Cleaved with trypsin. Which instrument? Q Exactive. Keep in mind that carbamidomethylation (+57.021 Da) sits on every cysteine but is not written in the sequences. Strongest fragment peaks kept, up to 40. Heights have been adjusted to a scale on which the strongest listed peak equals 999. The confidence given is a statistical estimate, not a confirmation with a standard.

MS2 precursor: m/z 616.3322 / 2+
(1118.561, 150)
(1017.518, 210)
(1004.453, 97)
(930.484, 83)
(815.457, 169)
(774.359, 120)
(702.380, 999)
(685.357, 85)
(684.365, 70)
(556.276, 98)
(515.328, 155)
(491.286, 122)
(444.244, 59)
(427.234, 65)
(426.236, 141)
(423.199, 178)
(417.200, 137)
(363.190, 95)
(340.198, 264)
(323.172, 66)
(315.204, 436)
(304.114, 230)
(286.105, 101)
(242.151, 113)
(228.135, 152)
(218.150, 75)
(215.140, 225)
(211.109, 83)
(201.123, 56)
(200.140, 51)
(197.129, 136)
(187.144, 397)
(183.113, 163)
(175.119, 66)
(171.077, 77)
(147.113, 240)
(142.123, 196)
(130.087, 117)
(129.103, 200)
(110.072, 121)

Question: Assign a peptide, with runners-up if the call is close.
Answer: ITSDIPNKSEK
ID confidence: confident
Also possible: none in contention

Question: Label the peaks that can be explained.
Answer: 147.113 y1, 363.190 y3, 491.286 y4, 702.380 y6, 815.457 y7, 930.484 y8, 1017.518 y9, 1118.561 y10, 215.140 b2, 417.200 b4, 129.103 y1-H2O, 130.087 y1-NH3, 684.365 y6-H2O, 685.357 y6-NH3, 197.129 b2-H2O, 426.236 b8-H2O 2+, 187.144 a2, 286.105 internal TSD-H2O, 304.114 internal TSD, 340.198 internal PNK, 427.234 internal PNKS, 556.276 internal PNKSE